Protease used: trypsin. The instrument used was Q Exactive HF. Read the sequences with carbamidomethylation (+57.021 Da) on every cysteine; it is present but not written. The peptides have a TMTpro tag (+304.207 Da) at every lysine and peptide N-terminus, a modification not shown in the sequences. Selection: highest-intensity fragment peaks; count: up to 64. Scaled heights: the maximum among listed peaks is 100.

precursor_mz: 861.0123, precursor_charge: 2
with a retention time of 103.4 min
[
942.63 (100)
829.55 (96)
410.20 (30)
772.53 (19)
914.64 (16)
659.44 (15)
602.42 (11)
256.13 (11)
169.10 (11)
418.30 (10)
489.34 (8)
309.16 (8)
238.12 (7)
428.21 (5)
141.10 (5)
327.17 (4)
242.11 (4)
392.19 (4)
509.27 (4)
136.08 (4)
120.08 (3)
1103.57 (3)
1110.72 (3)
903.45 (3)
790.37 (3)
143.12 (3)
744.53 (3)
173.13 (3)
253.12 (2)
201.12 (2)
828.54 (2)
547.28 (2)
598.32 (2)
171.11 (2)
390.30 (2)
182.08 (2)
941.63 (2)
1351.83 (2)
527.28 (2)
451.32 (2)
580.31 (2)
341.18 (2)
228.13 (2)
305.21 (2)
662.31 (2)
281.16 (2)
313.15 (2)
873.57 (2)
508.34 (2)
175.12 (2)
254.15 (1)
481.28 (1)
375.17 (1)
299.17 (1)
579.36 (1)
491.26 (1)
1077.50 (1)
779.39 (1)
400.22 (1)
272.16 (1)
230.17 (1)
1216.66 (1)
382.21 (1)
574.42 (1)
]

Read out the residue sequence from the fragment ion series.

With m/z 861.0123 and charge 2+, the precursor has a neutral mass of 1720.010 Da.

Stepping through the y ions from the C-terminus, beginning from water plus a proton (19.018):
y1 182.08: +163.06 = Y
y2 253.12: +71.04 = A
y ion 779.39: +526.27 = a gap, not read here
What remains between the final y ion and the whole peptide (MH+)? 941.63 = a gap, not read here

The b ladder begins at 1.007 (a proton) and is read from the N-terminus:
b1 418.30: +417.29 = L/I with the terminal +304.21
b2 489.34: +71.04 = A
b3 602.42: +113.08 = L/I
b4 659.44: +57.02 = G
b5 772.53: +113.09 = L/I
b6 829.55: +57.02 = G
b7 942.63: +113.08 = L/I
b9 1110.72: +168.09 = a gap that fits A + P (order open)

Given the precursor mass, the b ion at 1110.72 and the y ion at 253.12 break bonds that are 358.18 apart: a gap, not read here

What the steps support is LALGLGL[168.09][358.18]AY; they leave the rest open. Any L could be I.

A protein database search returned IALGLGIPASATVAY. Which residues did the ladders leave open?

The gap of 168.09 is PA, calculated 168.090.
The gap of 358.18 is SATV, calculated 358.185.
Its calculated mass is 1720.010 Da, and the precursor gives 1720.010.

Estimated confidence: 0.99
Peaks accounted for: immonium Y at 136.08, int PA-CO at 141.10, int LG-CO at 143.12, int PA at 169.10, int LG at 171.11, int TV-CO at 173.13, y1 at 182.08, int TV at 201.12, int GLG at 228.13, int PAS-H2O at 238.12, y2 at 253.12, int ATV-H2O at 254.15, int PAS at 256.13, int ATV at 272.16, intact tag at 305.21, int PASA at 327.17, a1 at 390.30, b1 at 418.30, int PASAT at 428.21, b2 at 489.34, int PASATV at 527.28, a3 at 574.42, b3 at 602.42, b4 at 659.44, a5 at 744.53, b5 at 772.53, y8 at 779.39, b6 at 829.55, a7 at 914.64, b7 at 942.63, b9 at 1110.72, b12-H2O at 1351.83